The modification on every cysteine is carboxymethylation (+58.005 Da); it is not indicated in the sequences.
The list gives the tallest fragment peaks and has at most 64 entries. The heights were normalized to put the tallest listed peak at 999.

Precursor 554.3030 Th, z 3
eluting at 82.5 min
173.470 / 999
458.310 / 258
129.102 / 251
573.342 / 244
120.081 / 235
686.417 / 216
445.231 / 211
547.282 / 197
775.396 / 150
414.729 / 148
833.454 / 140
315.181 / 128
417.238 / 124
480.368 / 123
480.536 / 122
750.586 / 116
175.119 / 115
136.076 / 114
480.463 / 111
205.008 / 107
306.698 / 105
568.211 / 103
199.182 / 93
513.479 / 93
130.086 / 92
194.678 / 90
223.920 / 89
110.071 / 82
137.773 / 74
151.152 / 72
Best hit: HGHLIAAQM[Oxidation]LDVAIR 99%
Modified residues: oxidation on M9
Formula: C72H121N23O20S
Calculated monoisotopic mass: 1659.8879 Da
Explained intensity: 33%
Bond coverage: 7 of 14
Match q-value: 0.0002
Organism: Homo sapiens
Residues the ladder does not order: H1-L4, I5-A6, A7-Q8, V12-I14
Fragment assignments: 110.071 immonium H; 175.119 y1; 315.181 b6++; 414.729 b8++; 417.238 y7++; 445.231 b4; 458.310 y4; 573.342 y5; 686.417 y6; 833.454 y7

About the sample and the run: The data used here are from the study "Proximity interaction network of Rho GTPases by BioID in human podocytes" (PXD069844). The sample under study is from Homo sapiens. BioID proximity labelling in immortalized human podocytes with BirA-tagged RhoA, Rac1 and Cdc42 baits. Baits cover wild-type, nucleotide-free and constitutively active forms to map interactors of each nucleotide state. Enzyme used for proteolysis: trypsin. Recorded on Orbitrap Fusion.